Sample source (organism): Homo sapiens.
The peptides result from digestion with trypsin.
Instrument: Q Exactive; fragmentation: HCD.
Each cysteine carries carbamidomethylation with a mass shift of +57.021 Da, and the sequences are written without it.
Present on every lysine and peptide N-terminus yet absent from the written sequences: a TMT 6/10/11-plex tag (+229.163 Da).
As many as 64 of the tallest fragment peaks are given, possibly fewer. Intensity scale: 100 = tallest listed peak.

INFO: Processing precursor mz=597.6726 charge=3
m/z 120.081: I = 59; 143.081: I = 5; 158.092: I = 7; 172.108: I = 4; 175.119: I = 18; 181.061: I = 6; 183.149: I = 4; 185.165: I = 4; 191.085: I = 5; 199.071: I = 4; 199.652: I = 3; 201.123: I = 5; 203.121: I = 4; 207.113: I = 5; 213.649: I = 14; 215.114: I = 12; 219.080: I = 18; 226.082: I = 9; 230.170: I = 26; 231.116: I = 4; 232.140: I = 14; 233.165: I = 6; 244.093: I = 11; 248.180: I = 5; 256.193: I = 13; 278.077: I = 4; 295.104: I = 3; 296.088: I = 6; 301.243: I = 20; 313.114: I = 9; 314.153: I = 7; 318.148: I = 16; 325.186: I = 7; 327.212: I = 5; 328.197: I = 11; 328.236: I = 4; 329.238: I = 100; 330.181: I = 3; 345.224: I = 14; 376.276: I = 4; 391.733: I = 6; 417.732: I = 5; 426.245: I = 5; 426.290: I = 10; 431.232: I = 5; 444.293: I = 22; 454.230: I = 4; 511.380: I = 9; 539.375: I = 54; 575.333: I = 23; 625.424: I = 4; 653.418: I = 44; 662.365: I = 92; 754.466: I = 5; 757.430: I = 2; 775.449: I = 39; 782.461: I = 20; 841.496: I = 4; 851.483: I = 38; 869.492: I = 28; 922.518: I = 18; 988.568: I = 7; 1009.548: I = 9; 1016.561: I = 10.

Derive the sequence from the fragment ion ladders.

The precursor ion (m/z 597.6726, charge 3+) has a neutral mass of 1789.996 Da.

The y ions, taken from the C-terminus, build up from water plus a proton (19.018):
y1 175.119: +156.101 = R
y2 232.140: +57.021 = G
y3 345.224: +113.084 = L/I
y4 444.293: +99.069 = V
y5 575.333: +131.040 = M
y6 662.365: +87.032 = S
y7 775.449: +113.084 = L/I
y8 922.518: +147.069 = F
y9 1009.548: +87.030 = S
Subtracting the last y ion from MH+: 781.46 = a gap of unknown composition

Start at 1.007 (a proton) and follow the b series from the N-terminus:
b1 329.238: +328.231 = V with the terminal +229.16
b2 426.290: +97.052 = P
b3 539.375: +113.085 = L/I
b4 653.418: +114.043 = N
b5 782.461: +129.043 = E
b6 869.492: +87.031 = S
b7 1016.561: +147.069 = F

The matching peptide is VPINESFISMVIGR; 1789.996 Da is its calculated mass. The masses do not tell L from I, so that choice is not read from the ladders.

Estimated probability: 0.99
Marked peaks: 120.081 (imm F); 158.092 (y1-NH3); 175.119 (y1); 191.085 (int SM-CO); 201.123 (int IS); 203.121 (int MV-CO); 215.114 (y2-NH3); 219.080 (int SM); 226.082 (int NE-H2O); 230.170 (intact tag); 231.116 (int MV); 232.140 (y2); 244.093 (int NE); 301.243 (a1); 318.148 (int SMV); 325.186 (int PIN); 327.212 (y3-H2O); 328.197 (y3-NH3); 329.238 (b1); 345.224 (y3); 426.290 (b2); 431.232 (int ISMV); 444.293 (y4); 454.230 (int PINE); 511.380 (a3); 539.375 (b3); 575.333 (y5); 625.424 (a4); 653.418 (b4); 662.365 (y6); 754.466 (a5); 775.449 (y7); 782.461 (b5); 841.496 (a6); 851.483 (b6-H2O); 869.492 (b6); 922.518 (y8); 988.568 (a7); 1009.548 (y9); 1016.561 (b7)